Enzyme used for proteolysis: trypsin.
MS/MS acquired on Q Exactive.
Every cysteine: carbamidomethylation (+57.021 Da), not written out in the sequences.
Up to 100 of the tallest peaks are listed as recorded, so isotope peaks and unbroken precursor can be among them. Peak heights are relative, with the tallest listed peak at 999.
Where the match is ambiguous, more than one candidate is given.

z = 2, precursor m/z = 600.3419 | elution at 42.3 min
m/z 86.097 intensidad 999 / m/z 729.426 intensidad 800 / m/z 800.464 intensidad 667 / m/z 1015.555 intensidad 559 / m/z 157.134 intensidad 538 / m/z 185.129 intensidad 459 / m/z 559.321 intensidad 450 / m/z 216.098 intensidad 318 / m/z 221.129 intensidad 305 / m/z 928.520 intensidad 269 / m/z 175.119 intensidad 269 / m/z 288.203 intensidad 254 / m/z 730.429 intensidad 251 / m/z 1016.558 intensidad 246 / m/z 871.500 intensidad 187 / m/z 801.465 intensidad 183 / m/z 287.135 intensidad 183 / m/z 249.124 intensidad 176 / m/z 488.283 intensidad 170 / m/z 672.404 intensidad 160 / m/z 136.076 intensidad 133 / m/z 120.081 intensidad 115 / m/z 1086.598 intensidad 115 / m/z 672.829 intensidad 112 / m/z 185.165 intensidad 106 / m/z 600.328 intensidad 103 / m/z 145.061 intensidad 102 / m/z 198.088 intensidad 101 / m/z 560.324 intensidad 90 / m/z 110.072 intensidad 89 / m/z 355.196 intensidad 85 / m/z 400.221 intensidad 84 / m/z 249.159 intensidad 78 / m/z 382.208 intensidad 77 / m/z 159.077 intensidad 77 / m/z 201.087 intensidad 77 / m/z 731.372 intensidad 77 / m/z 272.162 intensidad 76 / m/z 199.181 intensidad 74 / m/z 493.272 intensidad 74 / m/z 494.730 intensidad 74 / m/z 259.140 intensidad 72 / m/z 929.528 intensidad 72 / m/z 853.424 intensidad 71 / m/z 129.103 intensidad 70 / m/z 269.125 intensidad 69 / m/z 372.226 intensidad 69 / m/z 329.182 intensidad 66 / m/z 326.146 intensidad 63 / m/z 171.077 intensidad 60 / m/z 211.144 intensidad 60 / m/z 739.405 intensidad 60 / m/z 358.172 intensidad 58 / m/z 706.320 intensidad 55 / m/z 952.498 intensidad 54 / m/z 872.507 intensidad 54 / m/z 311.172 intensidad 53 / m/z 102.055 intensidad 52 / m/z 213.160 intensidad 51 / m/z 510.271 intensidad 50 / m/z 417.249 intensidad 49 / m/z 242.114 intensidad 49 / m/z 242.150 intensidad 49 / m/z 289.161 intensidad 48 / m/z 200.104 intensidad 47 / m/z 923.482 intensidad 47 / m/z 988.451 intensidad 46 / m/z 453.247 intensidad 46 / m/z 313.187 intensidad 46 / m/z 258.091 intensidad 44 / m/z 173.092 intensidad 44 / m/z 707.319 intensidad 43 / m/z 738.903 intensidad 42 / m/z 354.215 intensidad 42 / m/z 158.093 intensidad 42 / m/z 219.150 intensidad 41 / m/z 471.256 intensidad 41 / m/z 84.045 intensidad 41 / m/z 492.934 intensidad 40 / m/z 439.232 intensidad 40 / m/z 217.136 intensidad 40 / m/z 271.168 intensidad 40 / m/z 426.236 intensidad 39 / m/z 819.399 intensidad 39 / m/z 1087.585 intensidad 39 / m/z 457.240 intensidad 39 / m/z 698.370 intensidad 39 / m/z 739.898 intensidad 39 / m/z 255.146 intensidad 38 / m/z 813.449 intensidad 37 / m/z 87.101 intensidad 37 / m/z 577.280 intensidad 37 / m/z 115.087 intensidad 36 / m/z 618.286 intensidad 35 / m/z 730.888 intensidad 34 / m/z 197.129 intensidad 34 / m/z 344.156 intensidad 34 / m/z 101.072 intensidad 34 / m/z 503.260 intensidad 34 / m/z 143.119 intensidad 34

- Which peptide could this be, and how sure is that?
  * LASGAAGLAAELR	high

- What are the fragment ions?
  84.045 (imm E-H2O), 86.097 (imm L/I), 87.101 (imm L/I 13C), 102.055 (imm E), 145.061 (SG internal), 157.134 (a2), 158.093 (y1-NH3), 159.077 (AS internal), 173.092 (AE-CO internal), 175.119 (y1), 185.129 (b2), 198.088 (ASG-H2O internal), 200.104 (GAA internal), 201.087 (AE internal), 216.098 (ASG internal), 242.150 (AGL internal), 272.162 (b3), 287.135 (ASGA internal), 288.203 (y2), 311.172 (b4-H2O), 313.187 (AAGL internal), 329.182 (b4), 372.226 (a5), 382.208 (b5-H2O), 400.221 (b5), 417.249 (y3), 453.247 (b6-H2O), 471.256 (b6), 488.283 (y4), 510.271 (b7-H2O), 559.321 (y5), 560.324 (y5 13C), 672.404 (y6), 729.426 (y7), 730.429 (y7 13C), 800.464 (y8), 801.465 (y8 13C), 871.500 (y9), 872.507 (y9 13C), 928.520 (y10), 929.528 (y10 13C), 1015.555 (y11), 1016.558 (y11 13C), 1086.598 (y12)